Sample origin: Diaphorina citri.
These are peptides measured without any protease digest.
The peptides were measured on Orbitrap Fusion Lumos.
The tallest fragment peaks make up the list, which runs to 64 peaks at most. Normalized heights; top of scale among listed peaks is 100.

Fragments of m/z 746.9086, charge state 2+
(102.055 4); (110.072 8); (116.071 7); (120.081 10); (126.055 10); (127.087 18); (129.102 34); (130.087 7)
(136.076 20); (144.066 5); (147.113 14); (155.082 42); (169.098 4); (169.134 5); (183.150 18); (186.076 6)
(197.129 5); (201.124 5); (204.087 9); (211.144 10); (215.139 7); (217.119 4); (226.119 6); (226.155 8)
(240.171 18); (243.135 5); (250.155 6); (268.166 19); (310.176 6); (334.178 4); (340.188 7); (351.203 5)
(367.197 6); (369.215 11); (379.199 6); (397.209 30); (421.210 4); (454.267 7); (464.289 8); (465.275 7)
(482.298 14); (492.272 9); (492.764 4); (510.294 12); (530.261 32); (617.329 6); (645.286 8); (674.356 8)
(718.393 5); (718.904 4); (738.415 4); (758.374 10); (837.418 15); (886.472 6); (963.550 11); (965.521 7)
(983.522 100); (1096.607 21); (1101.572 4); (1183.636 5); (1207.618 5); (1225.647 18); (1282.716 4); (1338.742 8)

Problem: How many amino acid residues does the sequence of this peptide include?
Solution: Residue count: 13.

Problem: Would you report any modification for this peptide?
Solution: No reportable modification.

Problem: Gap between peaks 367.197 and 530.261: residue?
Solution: Gap of 163.064 observed, consistent with residue mass 163.063 for tyrosine (Y).

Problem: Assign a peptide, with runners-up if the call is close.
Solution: GPIELPKLDYGYK
Confidence: 99%

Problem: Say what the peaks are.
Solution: 102.06 imm. E; 127.09 a2; 129.10 y1-H2O; 130.09 y1-NH3; 136.08 imm. Y; 147.11 y1; 155.08 b2; 183.15 int(PI-CO); 211.14 int(PI); 215.14 int(IE-CO); 226.16 int(PK); 240.17 a3; 243.14 int(IE); 250.16 b3-H2O; 268.17 b3; 310.18 y2; 340.19 int(PIE); 367.20 y3; 369.22 a4; 379.20 b4-H2O; 397.21 b4; 454.27 int(PKLD); 482.30 a5; 510.29 b5; 530.26 y4; 617.33 int(PKLDY); 645.29 y5; 674.36 int(PKLDYG); 718.39 y12 2+; 758.37 y6; 886.47 y7; 963.55 b9; 965.52 y8-H2O; 983.52 y8; 1096.61 y9; 1183.64 b11; 1225.65 y10; 1338.74 y11

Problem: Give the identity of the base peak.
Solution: m/z 983.522 = y8; the last 8 residues (PKLDYGYK), charge 1+.

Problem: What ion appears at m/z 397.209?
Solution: m/z 397.209 is identified as b4, representing the first 4 residues (GPIE), charge 1+.